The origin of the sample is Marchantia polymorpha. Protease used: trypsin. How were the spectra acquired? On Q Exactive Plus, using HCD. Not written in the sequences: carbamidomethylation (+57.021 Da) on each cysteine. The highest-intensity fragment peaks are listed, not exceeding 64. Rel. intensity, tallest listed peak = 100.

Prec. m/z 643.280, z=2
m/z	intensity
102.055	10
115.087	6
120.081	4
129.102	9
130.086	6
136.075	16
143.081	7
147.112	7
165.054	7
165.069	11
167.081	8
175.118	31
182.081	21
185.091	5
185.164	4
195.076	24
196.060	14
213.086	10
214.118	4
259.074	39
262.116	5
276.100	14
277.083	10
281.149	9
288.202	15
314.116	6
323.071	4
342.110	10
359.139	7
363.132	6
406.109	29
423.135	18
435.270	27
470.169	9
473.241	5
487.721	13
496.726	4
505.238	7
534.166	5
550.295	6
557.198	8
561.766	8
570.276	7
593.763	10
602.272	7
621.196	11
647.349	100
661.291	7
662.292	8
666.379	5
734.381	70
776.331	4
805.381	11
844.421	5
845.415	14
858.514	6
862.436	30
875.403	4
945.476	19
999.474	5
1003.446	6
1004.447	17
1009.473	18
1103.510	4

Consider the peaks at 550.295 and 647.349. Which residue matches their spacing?
A gap of 97.054 fits proline (P), residue mass 97.053.

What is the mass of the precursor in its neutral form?
Applying (m/z − 1.00728) × 2 yields 1284.545 Da.

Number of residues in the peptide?
A total of 10 residues.

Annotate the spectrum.
ion	m/z
y1	175.118
y2	288.202
y3	435.270
y4	550.295
y5	647.349
y6	734.381
y7	862.436
y8	1009.473
y8²⁺	505.238
b2	277.083
y7-H2O	844.421
y7-NH3	845.415
y8-CH4SO	945.476
y8-CH4SO²⁺	473.241
y8-NH3²⁺	496.726
b2-CH4SO	213.086
b2-H2O	259.074
b3-H2O	406.109
b4-H2O	534.166
b5-H2O	621.196
a1	102.055
int. SP-H2O	167.081
int. SP	185.091
int. M(ox)Q	276.100
int. M(ox)QS	363.132
int. M(ox)M(ox)Q	423.135
immonium F	120.081

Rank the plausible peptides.
EM(ox)M(ox)QSPDFIR (near certain, 99%)